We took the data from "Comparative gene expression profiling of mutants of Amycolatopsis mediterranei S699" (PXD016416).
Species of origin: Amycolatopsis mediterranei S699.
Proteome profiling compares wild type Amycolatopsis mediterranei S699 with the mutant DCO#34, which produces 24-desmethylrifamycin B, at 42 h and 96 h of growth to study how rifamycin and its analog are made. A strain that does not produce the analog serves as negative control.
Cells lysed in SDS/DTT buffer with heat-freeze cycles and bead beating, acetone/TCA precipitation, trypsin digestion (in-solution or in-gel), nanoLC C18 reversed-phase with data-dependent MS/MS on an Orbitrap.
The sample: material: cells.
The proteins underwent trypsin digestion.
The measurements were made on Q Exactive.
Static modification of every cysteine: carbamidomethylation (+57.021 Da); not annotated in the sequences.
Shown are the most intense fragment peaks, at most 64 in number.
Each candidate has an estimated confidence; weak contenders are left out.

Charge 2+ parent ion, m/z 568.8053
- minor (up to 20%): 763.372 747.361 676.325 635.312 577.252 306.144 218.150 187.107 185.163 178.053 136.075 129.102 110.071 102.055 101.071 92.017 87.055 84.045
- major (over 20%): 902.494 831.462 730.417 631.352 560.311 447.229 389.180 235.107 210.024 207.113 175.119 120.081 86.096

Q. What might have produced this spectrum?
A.
1) SFATVAITGNR, probability 0.99

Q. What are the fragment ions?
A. {"immonium L/I": 86.10, "immonium N": 87.06, "immonium F": 120.08, "y1": 175.12, "a2": 207.11, "b2": 235.11, "b3": 306.14, "b4-H2O": 389.18, "y4": 447.23, "y5": 560.31, "y6": 631.35, "y7": 730.42, "y8": 831.46, "y9": 902.49}

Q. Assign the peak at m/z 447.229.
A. mz=447.229; ion=y4; description=the last 4 residues (TGNR), charge 1+

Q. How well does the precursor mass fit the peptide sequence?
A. m/z (calc) = 568.8066; error = -2.2 ppm.

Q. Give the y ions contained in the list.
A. y1, y4, y5, y6, y7, y8 and y9.

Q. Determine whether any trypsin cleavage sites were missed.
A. No missed sites.